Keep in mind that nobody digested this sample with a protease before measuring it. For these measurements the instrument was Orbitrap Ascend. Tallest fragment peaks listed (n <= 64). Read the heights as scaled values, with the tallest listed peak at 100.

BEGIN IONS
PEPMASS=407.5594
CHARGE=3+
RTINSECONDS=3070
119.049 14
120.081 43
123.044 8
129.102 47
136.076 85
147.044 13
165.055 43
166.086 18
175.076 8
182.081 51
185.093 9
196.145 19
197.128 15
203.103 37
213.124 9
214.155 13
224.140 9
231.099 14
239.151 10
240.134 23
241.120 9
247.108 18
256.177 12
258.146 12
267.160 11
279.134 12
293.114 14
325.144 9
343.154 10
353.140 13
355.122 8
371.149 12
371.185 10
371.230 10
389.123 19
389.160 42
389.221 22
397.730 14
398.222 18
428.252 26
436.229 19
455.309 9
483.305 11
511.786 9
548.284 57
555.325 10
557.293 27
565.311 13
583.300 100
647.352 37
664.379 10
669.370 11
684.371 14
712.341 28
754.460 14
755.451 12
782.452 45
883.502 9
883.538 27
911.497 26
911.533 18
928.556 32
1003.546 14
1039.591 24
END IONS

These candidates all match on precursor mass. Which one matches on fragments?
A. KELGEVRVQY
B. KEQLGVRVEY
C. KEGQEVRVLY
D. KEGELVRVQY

A = KELGEVRVQY.

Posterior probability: 99%
Fragment ions:
136.076,imm Y
182.081,y1
240.134,b2-H2O
241.120,b2-NH3
258.146,b2
293.114,y2-NH3
371.230,b3
397.730,b7-H2O++
398.222,b7-NH3++
428.252,b4
483.305,int. VRVQ
511.786,b9-NH3++
548.284,y4-NH3
557.293,b5
565.311,y4
647.352,y5-NH3
664.379,y5
883.538,a8
911.533,b8
1039.591,b9